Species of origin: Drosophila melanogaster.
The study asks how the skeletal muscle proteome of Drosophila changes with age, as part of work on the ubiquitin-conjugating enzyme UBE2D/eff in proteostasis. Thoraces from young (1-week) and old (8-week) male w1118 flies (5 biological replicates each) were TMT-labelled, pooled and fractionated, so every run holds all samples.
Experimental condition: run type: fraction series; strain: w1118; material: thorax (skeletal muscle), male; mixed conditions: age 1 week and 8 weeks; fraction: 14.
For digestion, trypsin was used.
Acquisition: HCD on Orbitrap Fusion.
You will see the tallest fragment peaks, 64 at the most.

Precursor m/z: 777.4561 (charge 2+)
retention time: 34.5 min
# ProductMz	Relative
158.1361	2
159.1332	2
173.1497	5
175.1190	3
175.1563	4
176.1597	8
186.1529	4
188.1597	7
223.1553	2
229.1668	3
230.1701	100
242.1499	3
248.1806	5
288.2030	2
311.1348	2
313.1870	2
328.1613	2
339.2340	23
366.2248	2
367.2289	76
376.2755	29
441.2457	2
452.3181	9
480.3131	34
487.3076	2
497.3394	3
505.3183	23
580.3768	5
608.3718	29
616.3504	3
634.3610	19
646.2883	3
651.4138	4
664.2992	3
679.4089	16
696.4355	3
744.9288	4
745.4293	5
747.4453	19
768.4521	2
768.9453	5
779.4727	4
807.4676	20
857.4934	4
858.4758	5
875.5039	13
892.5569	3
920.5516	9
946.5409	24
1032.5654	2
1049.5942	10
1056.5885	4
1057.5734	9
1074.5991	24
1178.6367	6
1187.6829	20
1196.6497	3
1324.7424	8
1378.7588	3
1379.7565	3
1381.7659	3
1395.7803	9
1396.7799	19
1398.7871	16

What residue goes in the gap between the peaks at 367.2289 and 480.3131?
Difference 113.0842, in line with leucine or isoleucine (L/I) (residue mass 113.0841).

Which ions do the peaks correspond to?
230.1701 is whole tag, 242.1499 is int. IQ, 313.1870 is int. IQA, 328.1613 is int. QAQ, 339.2340 is a1, 367.2289 is b1, 376.2755 is y1, 441.2457 is int. IQAQ, 452.3181 is a2, 480.3131 is b2, 487.3076 is y2-18, 505.3183 is y2, 580.3768 is a3, 608.3718 is b3, 616.3504 is y3-18, 634.3610 is y3, 651.4138 is a4, 679.4089 is b4, 747.4453 is y4, 768.4521 is precursor-18^2+, 768.9453 is precursor-17^2+, 779.4727 is a5, 807.4676 is b5, 857.4934 is y5-18, 858.4758 is y5-17, 875.5039 is y5, 892.5569 is a6, 920.5516 is b6, 946.5409 is y6, 1032.5654 is b7-17, 1049.5942 is b7, 1056.5885 is y7-18, 1057.5734 is y7-17, 1074.5991 is y7, 1178.6367 is b8, 1187.6829 is y8

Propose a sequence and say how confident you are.
[TMT6plex]-HIQAQLEEK[TMT6plex]
Probability correct: 0.99

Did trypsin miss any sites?
Missed sites: 0.

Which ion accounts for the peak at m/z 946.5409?
m/z 946.5409 is labelled y6, which refers to the last 6 residues (AQLEEK), charge 1+.

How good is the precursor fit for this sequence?
We calculate m/z 777.4562, so the error is -0.2 ppm.